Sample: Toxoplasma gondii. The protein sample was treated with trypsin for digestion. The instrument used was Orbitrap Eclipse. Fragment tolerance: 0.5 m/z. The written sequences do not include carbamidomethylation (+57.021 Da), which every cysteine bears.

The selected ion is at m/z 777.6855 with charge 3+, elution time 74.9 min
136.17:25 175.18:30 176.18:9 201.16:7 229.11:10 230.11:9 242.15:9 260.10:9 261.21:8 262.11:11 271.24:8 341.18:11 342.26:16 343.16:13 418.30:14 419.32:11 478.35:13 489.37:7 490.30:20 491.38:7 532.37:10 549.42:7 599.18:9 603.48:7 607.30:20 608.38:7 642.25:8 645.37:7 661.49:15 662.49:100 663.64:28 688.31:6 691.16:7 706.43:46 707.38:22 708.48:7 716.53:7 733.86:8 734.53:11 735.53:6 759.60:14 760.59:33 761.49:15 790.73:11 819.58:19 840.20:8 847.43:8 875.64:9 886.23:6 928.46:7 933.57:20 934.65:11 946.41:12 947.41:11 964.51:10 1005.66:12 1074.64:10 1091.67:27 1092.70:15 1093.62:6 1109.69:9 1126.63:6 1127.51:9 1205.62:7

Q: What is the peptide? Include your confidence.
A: DGSVCSDGSVYLSANLVESESR
Est. probability: 0.99

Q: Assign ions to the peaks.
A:
136.17  immonium Y
175.18  y1
242.15  b3-H2O
260.10  b3
262.11  y2
341.18  b4-H2O
478.35  y4
607.30  y5
608.38  y5 M+1
706.43  y6
707.38  y6 M+1
733.86  y13^2+
819.58  y7
847.43  b9-H2O
933.57  y8
934.65  y8 M+1
946.41  b10-H2O
964.51  b10
1074.64  y10-NH3
1091.67  y10
1092.70  y10 M+1
1127.51  b11

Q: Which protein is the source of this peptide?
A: Transmembrane protein (TGME49_311230, A0A125YPQ0), residues 4343 to 4364.

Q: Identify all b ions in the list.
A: b3, b10 and b11.